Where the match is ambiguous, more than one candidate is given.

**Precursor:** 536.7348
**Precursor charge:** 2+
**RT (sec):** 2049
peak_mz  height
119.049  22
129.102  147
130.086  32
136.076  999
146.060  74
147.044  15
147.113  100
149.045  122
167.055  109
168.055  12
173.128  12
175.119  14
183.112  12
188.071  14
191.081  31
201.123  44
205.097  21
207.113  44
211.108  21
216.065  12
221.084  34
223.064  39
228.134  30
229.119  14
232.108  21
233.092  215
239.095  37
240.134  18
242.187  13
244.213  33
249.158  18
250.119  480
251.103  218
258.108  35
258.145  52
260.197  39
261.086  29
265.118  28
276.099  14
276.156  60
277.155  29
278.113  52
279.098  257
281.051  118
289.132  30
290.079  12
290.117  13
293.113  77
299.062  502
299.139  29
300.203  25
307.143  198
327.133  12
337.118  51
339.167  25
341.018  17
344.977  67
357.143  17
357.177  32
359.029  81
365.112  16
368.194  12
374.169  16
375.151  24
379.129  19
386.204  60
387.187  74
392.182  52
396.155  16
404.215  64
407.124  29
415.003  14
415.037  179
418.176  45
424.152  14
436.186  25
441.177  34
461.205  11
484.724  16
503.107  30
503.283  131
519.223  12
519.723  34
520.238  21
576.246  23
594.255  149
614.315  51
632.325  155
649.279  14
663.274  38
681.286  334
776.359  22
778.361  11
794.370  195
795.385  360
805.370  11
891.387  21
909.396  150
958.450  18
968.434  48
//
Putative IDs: {"YDLSGTEC[+57.0215]K": "confident"}
PTMs: carbamidomethylation on C8
Formula: C44H69N11O18S
Calculated mass: 1071.4543 Da
Matched intensity: 43%
Bond coverage: 7 of 8
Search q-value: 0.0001
Organism: Entamoeba histolytica
Observed mass: 1071.455 Da
Matched peaks:
- y1-H2O, 129.10
- y1-NH3, 130.09
- Imm-Y, 136.08
- y1, 147.11
- int(LSG-H2O), 240.13
- a2, 251.10
- int(LSG), 258.15
- b2-H2O, 261.09
- b2, 279.10
- y2-H2O, 289.13
- y2-NH3, 290.12
- y2, 307.14
- b3-H2O, 374.17
- int(SGTE), 375.15
- b3, 392.18
- y3-H2O, 418.18
- y3, 436.19
- b4-H2O, 461.21
- y4-H2O, 519.22
- y5-H2O, 576.25
- y5, 594.26
- y6-H2O, 663.27
- y6, 681.29
- y7-H2O, 776.36
- y7, 794.37
- y8-H2O, 891.39
- y8, 909.40

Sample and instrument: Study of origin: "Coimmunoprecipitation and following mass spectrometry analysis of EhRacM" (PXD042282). Sample origin: Entamoeba histolytica HM-1:IMSS. Sample conditions: strain: HM-1:IMSS; material: trophozoites; genotype: empty vector (pEhEx-HA mock); treatment: DSP crosslinking; medium: BIS medium; extract: anti-HA co-immunoprecipitation eluate. enzyme=trypsin. MS/MS acquired on Orbitrap Fusion Lumos.